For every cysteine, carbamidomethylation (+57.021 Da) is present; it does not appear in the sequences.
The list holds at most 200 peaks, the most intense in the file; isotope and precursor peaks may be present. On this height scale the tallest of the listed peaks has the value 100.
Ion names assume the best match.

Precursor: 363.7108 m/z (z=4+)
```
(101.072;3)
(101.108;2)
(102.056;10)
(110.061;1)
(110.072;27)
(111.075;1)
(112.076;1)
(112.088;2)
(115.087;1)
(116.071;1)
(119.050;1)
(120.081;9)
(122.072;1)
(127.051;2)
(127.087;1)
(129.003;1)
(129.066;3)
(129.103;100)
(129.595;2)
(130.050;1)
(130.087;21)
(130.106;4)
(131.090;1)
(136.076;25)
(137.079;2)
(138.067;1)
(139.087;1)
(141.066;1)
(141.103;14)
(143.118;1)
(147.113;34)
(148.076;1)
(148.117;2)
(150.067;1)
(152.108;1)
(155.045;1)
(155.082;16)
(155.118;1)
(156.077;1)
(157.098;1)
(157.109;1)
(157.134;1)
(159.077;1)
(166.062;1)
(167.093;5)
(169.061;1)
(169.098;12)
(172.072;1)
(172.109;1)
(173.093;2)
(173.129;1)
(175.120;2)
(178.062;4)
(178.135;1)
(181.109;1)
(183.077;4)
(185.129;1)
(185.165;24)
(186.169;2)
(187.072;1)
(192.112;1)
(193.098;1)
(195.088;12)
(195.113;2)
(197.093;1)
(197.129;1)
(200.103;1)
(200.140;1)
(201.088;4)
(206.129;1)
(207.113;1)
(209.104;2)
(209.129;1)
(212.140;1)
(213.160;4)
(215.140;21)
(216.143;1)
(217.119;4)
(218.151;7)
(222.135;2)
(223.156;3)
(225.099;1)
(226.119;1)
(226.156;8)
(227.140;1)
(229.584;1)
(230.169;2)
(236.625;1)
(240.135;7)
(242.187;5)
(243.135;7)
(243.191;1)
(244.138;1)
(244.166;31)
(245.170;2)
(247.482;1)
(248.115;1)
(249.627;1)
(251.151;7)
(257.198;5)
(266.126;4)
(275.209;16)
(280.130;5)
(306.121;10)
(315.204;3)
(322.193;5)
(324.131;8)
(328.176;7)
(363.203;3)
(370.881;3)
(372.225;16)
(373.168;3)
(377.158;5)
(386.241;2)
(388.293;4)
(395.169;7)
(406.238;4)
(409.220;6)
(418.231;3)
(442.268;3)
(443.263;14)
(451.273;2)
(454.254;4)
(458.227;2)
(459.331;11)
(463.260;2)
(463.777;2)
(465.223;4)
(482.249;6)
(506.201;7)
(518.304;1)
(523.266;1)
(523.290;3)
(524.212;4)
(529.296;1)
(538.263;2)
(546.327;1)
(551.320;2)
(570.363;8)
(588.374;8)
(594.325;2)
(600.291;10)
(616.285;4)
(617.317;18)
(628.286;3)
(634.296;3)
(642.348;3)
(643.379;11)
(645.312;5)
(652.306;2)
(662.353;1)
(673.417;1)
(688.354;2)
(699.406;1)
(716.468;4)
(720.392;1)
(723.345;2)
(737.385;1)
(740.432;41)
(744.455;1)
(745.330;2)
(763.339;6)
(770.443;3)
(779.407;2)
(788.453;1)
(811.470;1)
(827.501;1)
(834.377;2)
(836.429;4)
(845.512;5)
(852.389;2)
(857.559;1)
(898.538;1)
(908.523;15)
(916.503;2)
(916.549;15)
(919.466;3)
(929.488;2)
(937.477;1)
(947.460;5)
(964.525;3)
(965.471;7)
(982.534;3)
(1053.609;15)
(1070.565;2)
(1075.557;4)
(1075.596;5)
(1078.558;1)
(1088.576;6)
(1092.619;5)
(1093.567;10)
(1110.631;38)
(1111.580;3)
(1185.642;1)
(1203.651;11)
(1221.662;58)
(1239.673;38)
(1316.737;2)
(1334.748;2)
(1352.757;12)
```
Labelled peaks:
y1 +K 147.113
y2 +K 275.209
y3 +L 388.293
y4 +A 459.331
y4(2+) 230.169
y5 +E 588.374
y6 +K 716.468
y7 +E 845.512
y8 +A 916.549
y9 +H 1053.609
y10 +G 1110.631
y10(3+) 370.881
y11 +E 1239.673
y12 +L 1352.757
b2 +VL 213.160
y1-H2O 129.103
y1-NH3 130.087
y2-H2O 257.198
y2-NH3(2+) 129.595
y5-H2O 570.363
y7-H2O 827.501
y8-H2O 898.538
y9-H2O(2+) 518.304
y10-H2O 1092.619
y11-H2O 1221.662
y12-H2O 1334.748
a2 185.165
internal GHA 266.126
internal EGH-H2O 306.121
internal EGH 324.131
internal EGHA 395.169
internal KEAL 442.268
internal AEKE 458.227
immonium K 101.108
immonium E 102.056
immonium H 110.072
immonium H isotope 111.075
y1-NH3 isotope 131.090
y1 isotope 148.117
a2 isotope 186.169
Suggested sequence: VLEGHAEKEALKK
Certainty: 99%
Alternative assignments: none
Mods: none
Chemical formula: C64H110N18O20
Theoretical neutral mass: 1450.8144 Da
Share of listed intensity explained: 46%
Cleavages seen: 12 of 12
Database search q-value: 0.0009
From protein: Lupus La protein homolog (Ssb, P32067)
Location: 304-316
Protein's organism: Mus musculus

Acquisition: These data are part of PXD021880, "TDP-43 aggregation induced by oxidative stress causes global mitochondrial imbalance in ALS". Organism(s): Mus musculus. Cleaved with trypsin. The experiment used Q Exactive HF as its mass spectrometer. Note that fragments of known charge are reported as if singly charged.